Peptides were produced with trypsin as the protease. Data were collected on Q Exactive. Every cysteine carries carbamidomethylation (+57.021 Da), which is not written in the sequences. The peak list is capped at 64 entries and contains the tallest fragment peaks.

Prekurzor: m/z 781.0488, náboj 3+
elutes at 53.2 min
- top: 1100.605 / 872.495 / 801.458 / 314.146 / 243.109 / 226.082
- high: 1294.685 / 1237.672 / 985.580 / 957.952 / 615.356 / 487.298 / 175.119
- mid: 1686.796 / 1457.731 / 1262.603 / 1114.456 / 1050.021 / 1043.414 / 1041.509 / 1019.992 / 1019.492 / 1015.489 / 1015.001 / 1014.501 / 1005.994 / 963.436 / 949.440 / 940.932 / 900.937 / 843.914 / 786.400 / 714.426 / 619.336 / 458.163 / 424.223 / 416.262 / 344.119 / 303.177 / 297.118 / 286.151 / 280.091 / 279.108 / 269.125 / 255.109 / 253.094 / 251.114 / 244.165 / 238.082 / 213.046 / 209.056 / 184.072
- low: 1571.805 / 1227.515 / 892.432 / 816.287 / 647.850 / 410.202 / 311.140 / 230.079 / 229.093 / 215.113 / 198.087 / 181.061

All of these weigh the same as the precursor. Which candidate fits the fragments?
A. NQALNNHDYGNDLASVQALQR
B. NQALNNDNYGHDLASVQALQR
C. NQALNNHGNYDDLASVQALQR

Selected: B, NQALNNDNYGHDLASVQALQR.

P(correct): 0.99
Explained peaks: 243.109 = b2 | 314.146 = b3 | 1100.605 = y10 | 872.495 = y8 | 226.082 = b2-NH3 | 801.458 = y7 | 1294.685 = y12 | 985.580 = y9 | 615.356 = y5 | 957.952 = y17²⁺ | 175.119 = y1 | 487.298 = y4 | 1237.672 = y11 | 297.118 = b3-NH3 | 714.426 = y6 | 1015.001 = y18²⁺ isotope | 1050.021 = y19²⁺ | 949.440 = y17-NH3²⁺ | 303.177 = y2 | 1041.509 = y19-NH3²⁺ | 1014.501 = y18²⁺ | 416.262 = y3 | 619.336 = y11²⁺ | 786.400 = y14²⁺ | 900.937 = y16²⁺ | 1019.992 = b19²⁺ | 1005.994 = y18-NH3²⁺ | 843.914 = y15²⁺ | 344.119 = internal-NND | 286.151 = a3 | 253.094 = internal-HD | 458.163 = internal-NNDN | 963.436 = b18²⁺ | 215.113 = a2 | 230.079 = internal-ND | 229.093 = internal-NN | 647.850 = y12²⁺ | 1571.805 = y14 | 410.202 = b4-NH3